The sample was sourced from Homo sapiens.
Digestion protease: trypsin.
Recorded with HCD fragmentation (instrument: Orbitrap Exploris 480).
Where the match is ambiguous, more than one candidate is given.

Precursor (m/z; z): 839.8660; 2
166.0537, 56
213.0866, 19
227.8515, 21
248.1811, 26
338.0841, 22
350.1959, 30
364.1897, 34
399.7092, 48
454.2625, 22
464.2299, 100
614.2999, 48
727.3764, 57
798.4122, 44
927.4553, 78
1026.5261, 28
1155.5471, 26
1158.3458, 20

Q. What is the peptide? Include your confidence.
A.
1) (tmt)-SHC(cam)IAEVENDEM(ox), 0.99

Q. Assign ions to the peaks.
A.
- y1, 166.0537
- b2, 454.2625
- b6^2+, 464.2299
- b3, 614.2999
- b4, 727.3764
- b5, 798.4122
- b6, 927.4553
- b7, 1026.5261

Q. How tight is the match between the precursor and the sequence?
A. The calculated m/z comes out at 839.8661, for an error of -0.2 ppm.

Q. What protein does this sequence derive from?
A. Albumin (ALB, P02768), residues 311 to 322.